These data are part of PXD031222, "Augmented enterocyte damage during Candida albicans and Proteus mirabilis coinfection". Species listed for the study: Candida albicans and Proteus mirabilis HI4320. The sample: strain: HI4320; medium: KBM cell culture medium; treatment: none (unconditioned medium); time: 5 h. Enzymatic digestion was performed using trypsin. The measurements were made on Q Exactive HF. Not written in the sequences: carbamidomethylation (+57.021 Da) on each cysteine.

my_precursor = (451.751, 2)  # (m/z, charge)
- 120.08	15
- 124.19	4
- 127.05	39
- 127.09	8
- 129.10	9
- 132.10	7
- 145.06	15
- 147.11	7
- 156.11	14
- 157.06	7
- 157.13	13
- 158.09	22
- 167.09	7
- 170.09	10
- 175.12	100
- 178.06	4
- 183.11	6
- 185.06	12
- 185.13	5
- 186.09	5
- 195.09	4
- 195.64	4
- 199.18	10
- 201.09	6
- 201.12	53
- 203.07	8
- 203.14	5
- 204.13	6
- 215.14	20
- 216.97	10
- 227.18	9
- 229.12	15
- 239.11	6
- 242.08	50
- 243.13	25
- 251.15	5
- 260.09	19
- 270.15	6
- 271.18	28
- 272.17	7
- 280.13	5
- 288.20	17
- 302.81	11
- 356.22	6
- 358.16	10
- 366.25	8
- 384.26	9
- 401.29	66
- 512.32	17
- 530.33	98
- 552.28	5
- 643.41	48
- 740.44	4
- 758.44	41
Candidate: GSDLELLR - 0.99
Chemical formula: C38H67N11O14; Calculated mass: 901.4869 Da; Share of listed intensity explained: 78%; Source protein: Isoleucine--tRNA ligase (ileS, B4F2T5); Protein positions: 297-304; Organism: Proteus mirabilis
What each peak is: 127.05 b2-18, 145.06 b2, 158.09 y1-17, 175.12 y1, 185.06 int(SD-18), 199.18 int(LL-28), 201.12 int(DL-28), 203.07 int(SD), 215.14 int(LE-28), 227.18 int(LL), 229.12 int(DL), 242.08 b3-18, 243.13 int(LE), 260.09 b3, 271.18 y2-17, 288.20 y2, 356.22 int(LEL), 358.16 int(DLE), 384.26 y3-17, 401.29 y3, 512.32 y4-18, 530.33 y4, 643.41 y5, 740.44 y6-18, 758.44 y6